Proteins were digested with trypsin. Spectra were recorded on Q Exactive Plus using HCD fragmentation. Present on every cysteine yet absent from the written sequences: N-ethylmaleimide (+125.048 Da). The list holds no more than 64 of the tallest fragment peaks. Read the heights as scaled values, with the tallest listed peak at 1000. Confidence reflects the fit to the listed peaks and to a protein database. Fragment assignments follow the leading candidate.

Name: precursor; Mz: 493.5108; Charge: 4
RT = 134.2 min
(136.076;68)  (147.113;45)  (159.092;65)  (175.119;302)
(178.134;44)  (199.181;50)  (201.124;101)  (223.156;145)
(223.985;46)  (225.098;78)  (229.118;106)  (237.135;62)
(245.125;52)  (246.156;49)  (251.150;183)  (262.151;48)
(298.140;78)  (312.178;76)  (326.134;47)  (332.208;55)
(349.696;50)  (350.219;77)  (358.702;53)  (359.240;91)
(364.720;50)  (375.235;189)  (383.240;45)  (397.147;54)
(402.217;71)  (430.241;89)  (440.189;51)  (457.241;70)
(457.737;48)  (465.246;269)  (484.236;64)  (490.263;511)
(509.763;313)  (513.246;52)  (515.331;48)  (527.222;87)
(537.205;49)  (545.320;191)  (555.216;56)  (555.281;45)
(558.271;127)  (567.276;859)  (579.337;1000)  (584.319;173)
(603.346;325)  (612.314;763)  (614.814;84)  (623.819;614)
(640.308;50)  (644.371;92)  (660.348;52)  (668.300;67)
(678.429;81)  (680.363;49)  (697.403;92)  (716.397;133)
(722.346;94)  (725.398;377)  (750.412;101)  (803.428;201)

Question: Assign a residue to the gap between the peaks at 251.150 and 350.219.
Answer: Difference 99.069, in line with valine (V) (residue mass 99.068).

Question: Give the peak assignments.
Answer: 175.119 = y1+, 312.178 = y2+, 579.337 = y5+, 716.397 = y6+, 358.702 = y6++, 803.428 = y7+, 402.217 = y7++, 509.763 = y9++, 567.276 = y10++, 623.819 = y11++, 680.363 = y12++, 251.150 = b2+, 350.219 = b3+, 465.246 = b4+, 612.314 = b5+, 725.398 = b6+, 457.241 = y8-H2O++, 457.737 = y8-NH3++, 558.271 = y10-H2O++, 614.814 = y11-H2O++, 332.208 = b3-H2O+, 223.156 = a2+, 584.319 = a5+, 697.403 = a6+, 201.124 = int LD-CO, 225.098 = int SH, 229.118 = int LD, 440.189 = int SQSH

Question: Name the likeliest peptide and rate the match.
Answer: HIVDFLLDSQSHPGLHR
Assignment confidence: confident, 99%